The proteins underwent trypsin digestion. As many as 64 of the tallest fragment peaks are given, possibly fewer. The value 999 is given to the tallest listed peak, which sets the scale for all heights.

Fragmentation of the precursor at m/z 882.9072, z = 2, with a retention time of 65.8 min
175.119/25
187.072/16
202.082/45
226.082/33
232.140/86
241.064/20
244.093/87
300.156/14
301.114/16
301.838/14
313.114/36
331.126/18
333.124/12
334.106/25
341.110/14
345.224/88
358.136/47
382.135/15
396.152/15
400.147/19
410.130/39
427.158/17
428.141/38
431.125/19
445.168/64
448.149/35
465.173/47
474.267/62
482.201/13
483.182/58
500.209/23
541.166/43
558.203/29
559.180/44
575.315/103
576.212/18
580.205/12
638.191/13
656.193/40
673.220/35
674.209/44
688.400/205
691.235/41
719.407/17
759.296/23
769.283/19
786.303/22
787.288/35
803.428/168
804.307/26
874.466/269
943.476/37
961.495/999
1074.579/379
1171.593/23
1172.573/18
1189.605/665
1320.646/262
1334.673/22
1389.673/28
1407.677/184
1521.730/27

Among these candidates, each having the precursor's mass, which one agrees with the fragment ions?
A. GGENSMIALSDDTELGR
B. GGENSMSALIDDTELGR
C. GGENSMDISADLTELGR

Answer C: GGENSMDISADLTELGR. The number of matched b and y ions is 13 for A, 13 for B and 19 for C.

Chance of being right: 99%
Marked peaks: y1 at 175.119, int. GE at 187.072, int. NS at 202.082, b3-H2O at 226.082, y2 at 232.140, b3 at 244.093, int. ADL at 300.156, int. GEN at 301.114, int. ENS-H2O at 313.114, int. ENS at 331.126, int. NSM at 333.124, int. SMD at 334.106, b4-NH3 at 341.110, y3 at 345.224, b4 at 358.136, b5-H2O at 427.158, b5-NH3 at 428.141, b5 at 445.168, int. NSMD at 448.149, y4 at 474.267, b6-H2O at 558.203, b6-NH3 at 559.180, y5 at 575.315, b6 at 576.212, b7-H2O at 673.220, b7-NH3 at 674.209, y6 at 688.400, b7 at 691.235, b8-H2O at 786.303, b8-NH3 at 787.288, y7 at 803.428, y8 at 874.466, y9-H2O at 943.476, y9 at 961.495, y10 at 1074.579, y11-H2O at 1171.593, y11-NH3 at 1172.573, y11 at 1189.605, y12 at 1320.646, y13-H2O at 1389.673, y13 at 1407.677, y14 at 1521.730